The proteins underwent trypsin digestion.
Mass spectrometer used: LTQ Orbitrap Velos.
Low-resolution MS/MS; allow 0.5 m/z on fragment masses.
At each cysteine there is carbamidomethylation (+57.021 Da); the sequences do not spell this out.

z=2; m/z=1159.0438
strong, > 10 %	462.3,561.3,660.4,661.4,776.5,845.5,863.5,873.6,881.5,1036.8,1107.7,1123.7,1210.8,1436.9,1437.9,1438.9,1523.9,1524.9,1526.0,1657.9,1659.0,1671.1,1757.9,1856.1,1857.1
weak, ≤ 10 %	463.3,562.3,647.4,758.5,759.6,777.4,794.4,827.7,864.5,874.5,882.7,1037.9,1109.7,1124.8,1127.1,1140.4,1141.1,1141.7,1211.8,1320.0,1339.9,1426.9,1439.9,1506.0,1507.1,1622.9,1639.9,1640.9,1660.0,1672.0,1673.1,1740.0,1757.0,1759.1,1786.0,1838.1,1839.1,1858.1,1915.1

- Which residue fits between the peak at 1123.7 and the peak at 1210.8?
  The residue mass of serine (S) is 87.0, which matches the gap of 87.1.

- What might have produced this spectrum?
  TSLTEDFSPESSYNVVVSAER
Est. probability: 0.99

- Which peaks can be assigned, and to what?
  462.3 y4 | 561.3 y5 | 660.4 y6 | 873.6 y8 | 1036.8 y9 | 1123.7 y10 | 1210.8 y11 | 1339.9 y12 | 1436.9 y13 | 1523.9 y14 | 1671.1 y15 | 1786.0 y16 | 647.4 b6 | 794.4 b7 | 881.5 b8 | 1107.7 b10 | 1657.9 b15 | 1757.0 b16 | 1856.1 b17 | 1506.0 y14-H2O | 776.5 b7-H2O | 863.5 b8-H2O | 1426.9 b13-H2O | 1639.9 b15-H2O | 1740.0 b16-NH3 | 1838.1 b17-H2O | 1839.1 b17-NH3 | 463.3 y4 iso1 | 562.3 y5 iso1 | 661.4 y6 iso1 | 777.4 b7-H2O iso1 | 864.5 b8-H2O iso1 | 874.5 y8 iso1 | 882.7 b8 iso1 | 1037.9 y9 iso1 | 1124.8 y10 iso1 | 1211.8 y11 iso1 | 1437.9 y13 iso1 | 1507.1 y14-H2O iso1 | 1524.9 y14 iso1 | 1659.0 b15 iso1 | 1672.0 y15 iso1 | 1757.9 b16 iso1 | 1857.1 b17 iso1

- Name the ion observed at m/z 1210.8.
  m/z 1210.8 is assigned as y11, that is, the last 11 residues (SSYNVVVSAER), charge 1+.

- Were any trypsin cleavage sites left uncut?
  Zero missed sites.

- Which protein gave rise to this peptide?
  NAD(P)-binding domain-containing protein (POPTR_001G244800, A9PH50, Populus trichocarpa), residues 270 to 290; number of other genes with the same peptide: 1.

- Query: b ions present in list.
  b6, b7, b8, b10, b15, b16 and b17.